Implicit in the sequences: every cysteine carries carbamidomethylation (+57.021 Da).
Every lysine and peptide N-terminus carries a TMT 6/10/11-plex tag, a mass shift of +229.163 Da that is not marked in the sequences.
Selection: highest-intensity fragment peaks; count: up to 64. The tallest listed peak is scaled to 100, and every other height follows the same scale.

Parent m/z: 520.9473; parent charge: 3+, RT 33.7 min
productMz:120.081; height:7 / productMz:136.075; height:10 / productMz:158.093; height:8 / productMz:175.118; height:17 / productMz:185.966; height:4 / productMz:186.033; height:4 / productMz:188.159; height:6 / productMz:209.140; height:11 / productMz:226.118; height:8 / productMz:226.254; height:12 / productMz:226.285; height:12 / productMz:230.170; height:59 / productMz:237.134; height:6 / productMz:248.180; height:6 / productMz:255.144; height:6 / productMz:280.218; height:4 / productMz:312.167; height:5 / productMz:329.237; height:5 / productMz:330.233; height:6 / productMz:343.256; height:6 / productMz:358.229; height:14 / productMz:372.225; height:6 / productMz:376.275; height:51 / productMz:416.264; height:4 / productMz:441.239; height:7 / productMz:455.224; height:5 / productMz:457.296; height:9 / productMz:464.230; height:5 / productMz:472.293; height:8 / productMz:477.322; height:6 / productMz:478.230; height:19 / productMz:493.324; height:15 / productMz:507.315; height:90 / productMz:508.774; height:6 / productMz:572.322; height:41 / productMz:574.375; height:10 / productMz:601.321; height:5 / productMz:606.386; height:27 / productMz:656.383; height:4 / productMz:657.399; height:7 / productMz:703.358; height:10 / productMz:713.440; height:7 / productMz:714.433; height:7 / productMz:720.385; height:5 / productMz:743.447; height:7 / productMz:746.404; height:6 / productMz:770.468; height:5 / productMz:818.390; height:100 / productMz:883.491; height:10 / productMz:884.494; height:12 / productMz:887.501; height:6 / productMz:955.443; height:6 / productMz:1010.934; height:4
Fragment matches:
818.390 → b5
507.315 → y2
230.170 → intact tag
376.275 → y1
572.322 → b3
606.386 → y3
478.230 → b6++
358.229 → b1
209.140 → HV-CO internal
703.358 → b4
457.296 → b2
743.447 → y4
237.134 → HV internal
372.225 → y4++
330.233 → a1
955.443 → b6
Sequence: QVDMDHVMK
Estimated confidence: 0.99
PTMs: only the fixed ones
Formula: C61[13C]8H115N15[15N]2O19S2
Backbone bonds with an ion: 8 of 8
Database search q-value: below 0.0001
Protein: Phospholipase ABHD3 (ABHD3, Q8WU67)
Location: 289-297
Residues the ladder does not order: none

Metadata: The sample comes from Homo sapiens. The sample: strain: SaOS-2; material: osteosarcoma cells; tmt mix: MST4 overexpression and empty vector control, three replicates each. Peptides were produced with trypsin as the protease. Instrument: Orbitrap Fusion; fragmentation: HCD.